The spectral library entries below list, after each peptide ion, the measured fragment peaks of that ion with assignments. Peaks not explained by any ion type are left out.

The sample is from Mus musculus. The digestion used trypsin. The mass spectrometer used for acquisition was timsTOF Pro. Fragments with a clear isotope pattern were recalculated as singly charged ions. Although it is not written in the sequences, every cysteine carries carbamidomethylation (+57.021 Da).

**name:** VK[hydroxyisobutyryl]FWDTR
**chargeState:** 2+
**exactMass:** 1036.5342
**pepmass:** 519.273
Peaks
286.210 = 4.0 [a2]
314.204 = 6.4 [b2]
391.201 = 11.3 [y3]
469.741 = 5.4 [y6(2+)]
577.272 = 28.5 [y4]
647.360 = 3.4 [b4]
724.342 = 95.3 [y5]
762.391 = 6.5 [b5]
938.468 = 16.8 [y6]
1037.542 = 100.0 [prec]
Confidence: 90%

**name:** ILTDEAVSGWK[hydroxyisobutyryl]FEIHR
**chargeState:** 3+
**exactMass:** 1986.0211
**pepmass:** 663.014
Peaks
199.179 = 1.4 [a2]
227.173 = 2.3 [b2]
328.221 = 1.3 [b3]
417.164 = 3.9 [internal TDEA]
554.309 = 2.0 [y4]
572.286 = 1.4 [b5]
579.802 = 1.4 [y8(2+)]
657.010 = 14.3 [prec-H2O(3+)]
701.375 = 5.9 [y5]
742.392 = 2.0 [b7]
915.516 = 1.0 [y6]
937.475 = 9.5 [y15(2+)]
1158.613 = 2.4 [y8]
1245.633 = 4.1 [y9]
1344.714 = 1.8 [y10]
1544.790 = 9.4 [y12]
1659.815 = 16.5 [y13]
1760.865 = 100.0 [y14]
1855.937 = 1.3 [y15-H2O]
1856.905 = 2.0 [y15-NH3]
1873.949 = 2.1 [y15]
1987.030 = 35.5 [prec]
Confidence: 90%